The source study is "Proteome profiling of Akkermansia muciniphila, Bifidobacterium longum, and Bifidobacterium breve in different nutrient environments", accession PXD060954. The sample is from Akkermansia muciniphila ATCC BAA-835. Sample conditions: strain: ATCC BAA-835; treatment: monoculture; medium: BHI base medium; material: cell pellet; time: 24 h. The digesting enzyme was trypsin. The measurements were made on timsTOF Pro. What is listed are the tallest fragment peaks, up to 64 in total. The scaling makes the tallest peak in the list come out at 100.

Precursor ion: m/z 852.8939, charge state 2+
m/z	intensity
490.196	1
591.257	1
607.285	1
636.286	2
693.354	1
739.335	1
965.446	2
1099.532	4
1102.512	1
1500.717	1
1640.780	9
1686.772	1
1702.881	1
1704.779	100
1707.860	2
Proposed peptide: GM[+15.9949]DGLLHITDMSWGR
Reliability: high
PTMs: oxidation on M2
Error: -1.6 ppm
Cleavages seen: 6 of 14
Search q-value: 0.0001
Taxon: Akkermansia muciniphila
Residues whose order the peaks leave open: G1-M2, G4-L5, I8-D10, M11-R15
Assignments: y5 = 636.286, y8 = 965.446, y9 = 1102.512, y12++ = 693.354, y13 = 1500.717, b5 = 490.196, precursor = 1704.779